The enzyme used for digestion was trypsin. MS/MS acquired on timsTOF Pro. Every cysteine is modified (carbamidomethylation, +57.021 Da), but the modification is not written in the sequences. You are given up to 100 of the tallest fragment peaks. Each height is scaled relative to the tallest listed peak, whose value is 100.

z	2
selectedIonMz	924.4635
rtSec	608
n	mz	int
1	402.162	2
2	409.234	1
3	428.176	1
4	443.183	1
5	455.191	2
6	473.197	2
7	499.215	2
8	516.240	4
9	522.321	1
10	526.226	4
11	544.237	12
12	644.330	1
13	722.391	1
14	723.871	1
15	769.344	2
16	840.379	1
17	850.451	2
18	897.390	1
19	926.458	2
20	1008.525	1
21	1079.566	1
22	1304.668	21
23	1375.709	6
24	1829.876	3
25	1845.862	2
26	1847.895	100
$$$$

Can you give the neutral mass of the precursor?
First m/z − 1.00728, then × 2: 1846.912 Da.

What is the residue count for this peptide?
The peptide has 20 residues.

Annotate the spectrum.
ion	m/z
y3+	409.23
y4+	522.32
y6+	722.39
y7+	850.45
y9+	1008.53
y10+	1079.57
y13+	1304.67
y14+	1375.71
y15++	723.87
b5+	402.16
b6+	473.20
b7+	544.24
b10+	769.34
b11+	840.38
b12+	897.39
y13-NH3++	644.33
b6-H2O+	455.19
b7-H2O+	526.23
a7+	516.24
precursor+	1847.90

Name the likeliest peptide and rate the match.
1. TGGDAAAPGAAGTQAELPHR [0.90]

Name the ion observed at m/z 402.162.
Identity of m/z 402.162: b5+ - the first 5 residues (TGGDA), charge 1+.

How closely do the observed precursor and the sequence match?
The m/z calculates to 924.4534, so the error is +11.0 ppm.

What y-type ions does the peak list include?
y3, y4, y6, y7, y9, y10, y13, y14 and y15.

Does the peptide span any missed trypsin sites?
No missed cleavages.